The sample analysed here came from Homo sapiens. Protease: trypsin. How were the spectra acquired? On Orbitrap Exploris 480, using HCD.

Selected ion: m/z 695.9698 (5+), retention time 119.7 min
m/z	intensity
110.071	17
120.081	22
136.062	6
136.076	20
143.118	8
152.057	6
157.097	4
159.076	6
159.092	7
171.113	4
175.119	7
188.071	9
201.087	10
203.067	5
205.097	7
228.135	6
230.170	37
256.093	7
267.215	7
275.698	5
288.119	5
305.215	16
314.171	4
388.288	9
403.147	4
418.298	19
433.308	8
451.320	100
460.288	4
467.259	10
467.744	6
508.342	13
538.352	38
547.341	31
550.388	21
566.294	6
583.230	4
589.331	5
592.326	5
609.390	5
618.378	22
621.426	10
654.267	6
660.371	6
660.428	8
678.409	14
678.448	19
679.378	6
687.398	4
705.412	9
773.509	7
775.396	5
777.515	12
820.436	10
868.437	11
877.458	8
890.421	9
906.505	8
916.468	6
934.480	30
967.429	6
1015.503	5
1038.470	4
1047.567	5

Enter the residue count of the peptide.
Residues: 29.

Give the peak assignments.
451.320,y1
547.341,b2
934.480,b7
618.378,b3
550.388,y2
418.298,b1
678.448,y4
110.071,immonium H
305.215,whole tag
777.515,y5
621.426,y3
201.087,int EA
820.436,b5
705.412,b4
433.308,y1-H2O
877.458,b6
143.118,int GL-CO
159.076,int AS
916.468,b7-H2O
228.135,int GGL
288.119,int EAS
203.067,int SD
275.698,y2(2+)
1047.567,b8
687.398,b4-H2O
403.147,int EASD
157.097,int VG
171.113,int GL
314.171,int AEL

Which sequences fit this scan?
1. [+304.2071]-LEASDGGLDSAELAAELGMEHQAVVGAVK[+304.2071] (confidence 0.99)